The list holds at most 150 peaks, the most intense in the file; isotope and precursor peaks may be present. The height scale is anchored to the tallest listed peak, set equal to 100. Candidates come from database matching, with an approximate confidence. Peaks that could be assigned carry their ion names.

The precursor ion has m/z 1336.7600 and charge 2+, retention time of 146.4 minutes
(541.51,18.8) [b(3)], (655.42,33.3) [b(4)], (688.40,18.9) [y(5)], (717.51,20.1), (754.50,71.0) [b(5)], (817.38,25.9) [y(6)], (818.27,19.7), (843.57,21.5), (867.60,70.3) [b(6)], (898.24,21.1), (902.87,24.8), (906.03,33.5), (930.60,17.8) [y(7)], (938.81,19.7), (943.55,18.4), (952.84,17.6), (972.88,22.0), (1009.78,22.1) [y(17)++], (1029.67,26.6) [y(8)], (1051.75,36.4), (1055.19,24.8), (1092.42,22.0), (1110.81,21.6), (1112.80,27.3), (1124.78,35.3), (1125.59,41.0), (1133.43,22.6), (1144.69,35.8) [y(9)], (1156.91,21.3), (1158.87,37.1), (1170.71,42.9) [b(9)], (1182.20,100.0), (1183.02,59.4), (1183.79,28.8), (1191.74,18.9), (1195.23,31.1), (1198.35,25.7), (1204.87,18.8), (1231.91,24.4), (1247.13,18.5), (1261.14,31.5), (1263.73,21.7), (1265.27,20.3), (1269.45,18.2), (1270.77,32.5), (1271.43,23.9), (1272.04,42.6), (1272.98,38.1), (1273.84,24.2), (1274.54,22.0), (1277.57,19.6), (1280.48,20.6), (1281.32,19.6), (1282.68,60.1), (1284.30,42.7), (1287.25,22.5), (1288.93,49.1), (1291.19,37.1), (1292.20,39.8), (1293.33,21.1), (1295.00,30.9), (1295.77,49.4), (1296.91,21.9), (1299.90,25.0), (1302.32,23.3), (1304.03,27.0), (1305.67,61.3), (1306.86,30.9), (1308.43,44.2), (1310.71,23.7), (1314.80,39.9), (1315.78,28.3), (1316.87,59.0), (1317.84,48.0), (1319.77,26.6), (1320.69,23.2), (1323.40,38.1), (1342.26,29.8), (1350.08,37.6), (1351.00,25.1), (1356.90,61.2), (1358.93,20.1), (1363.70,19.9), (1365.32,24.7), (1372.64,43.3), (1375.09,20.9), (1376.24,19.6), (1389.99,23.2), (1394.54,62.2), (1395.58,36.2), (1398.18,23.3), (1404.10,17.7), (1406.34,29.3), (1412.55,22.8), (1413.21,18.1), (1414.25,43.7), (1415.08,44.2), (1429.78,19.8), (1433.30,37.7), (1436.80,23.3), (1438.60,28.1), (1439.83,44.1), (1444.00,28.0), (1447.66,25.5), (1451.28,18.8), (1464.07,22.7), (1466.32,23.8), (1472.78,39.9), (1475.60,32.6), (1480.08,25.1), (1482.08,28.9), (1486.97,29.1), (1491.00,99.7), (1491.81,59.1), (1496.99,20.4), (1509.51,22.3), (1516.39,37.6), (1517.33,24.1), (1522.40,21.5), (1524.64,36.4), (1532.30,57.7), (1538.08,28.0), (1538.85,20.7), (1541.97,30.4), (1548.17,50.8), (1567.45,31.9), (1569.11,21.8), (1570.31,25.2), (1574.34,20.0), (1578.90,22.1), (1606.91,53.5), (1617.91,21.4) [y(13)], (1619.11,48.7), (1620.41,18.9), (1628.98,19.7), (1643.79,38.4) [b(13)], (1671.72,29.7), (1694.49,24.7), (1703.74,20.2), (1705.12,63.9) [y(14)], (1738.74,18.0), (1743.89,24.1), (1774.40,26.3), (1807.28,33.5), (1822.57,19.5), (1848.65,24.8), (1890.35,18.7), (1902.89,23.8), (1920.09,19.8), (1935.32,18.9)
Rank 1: (+229.16)-VLVNVLTSDQTEDVLEAVAAK(+229.16) - 90%
Formula: C112[13C]8H204N26[15N]2O39
Monoisotopic mass: 2671.5050 Da
Error: +0.2 ppm
Intensity explained: 11%
Bond coverage: 12 of 20
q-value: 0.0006
Protein: Sorting nexin-17 (SNX17, Q15036)
Residues: 129-149
Organism: Homo sapiens

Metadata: Species: Homo sapiens. The proteins were cleaved with trypsin. MS instrument: Orbitrap Fusion | fragmentation: CID. Expect fragment mass errors of up to 0.5 m/z.